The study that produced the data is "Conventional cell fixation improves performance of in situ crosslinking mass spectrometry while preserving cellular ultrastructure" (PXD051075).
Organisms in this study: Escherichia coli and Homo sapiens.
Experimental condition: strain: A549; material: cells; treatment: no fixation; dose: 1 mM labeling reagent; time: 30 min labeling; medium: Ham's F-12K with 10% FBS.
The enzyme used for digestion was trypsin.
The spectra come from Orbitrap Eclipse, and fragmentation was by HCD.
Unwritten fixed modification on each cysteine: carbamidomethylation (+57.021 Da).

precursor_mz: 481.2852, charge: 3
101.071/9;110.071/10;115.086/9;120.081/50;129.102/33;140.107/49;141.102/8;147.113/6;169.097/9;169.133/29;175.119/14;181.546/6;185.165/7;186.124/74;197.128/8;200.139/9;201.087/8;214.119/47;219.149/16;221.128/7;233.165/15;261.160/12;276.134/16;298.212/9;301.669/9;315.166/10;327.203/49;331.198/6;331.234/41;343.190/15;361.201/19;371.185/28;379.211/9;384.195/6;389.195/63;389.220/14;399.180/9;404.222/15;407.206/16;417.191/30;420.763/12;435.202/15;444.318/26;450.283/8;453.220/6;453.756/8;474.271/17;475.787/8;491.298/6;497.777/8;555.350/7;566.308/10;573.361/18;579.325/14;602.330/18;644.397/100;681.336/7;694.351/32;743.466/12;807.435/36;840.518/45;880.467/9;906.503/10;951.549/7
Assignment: NVIFQPVAELK(prop)K, 90%
Modified residues: propionylation on K11; Precursor error: -0.2 ppm; Backbone bonds with an ion: 10 of 11; Protein match: ATP-dependent 6-phosphofructokinase, platelet type (PFKP, Q01813); Location: 726-737; Protein's organism: Homo sapiens; Measured neutral mass: 1440.834 Da; Residues whose order the peaks leave open: N1-V2
What each peak is:
| m/z | ion |
|---|---|
| 101.07 | imm. Q |
| 120.08 | imm. F |
| 129.10 | y1-H2O |
| 147.11 | y1 |
| 169.13 | PV-CO internal |
| 186.12 | a2 |
| 197.13 | PV internal |
| 201.09 | AE internal |
| 214.12 | b2 |
| 233.17 | IF-CO internal |
| 261.16 | IF internal |
| 276.13 | FQ internal |
| 298.21 | LK(prop) internal |
| 327.20 | b3 |
| 331.23 | y2 |
| 389.22 | IFQ internal |
| 420.76 | y7(2+) |
| 444.32 | y3 |
| 474.27 | b4 |
| 475.79 | y8-H2O(2+) |
| 555.35 | y4-H2O |
| 573.36 | y4 |
| 602.33 | b5 |
| 644.40 | y5 |
| 743.47 | y6 |
| 840.52 | y7 |
| 951.55 | y8-NH3 |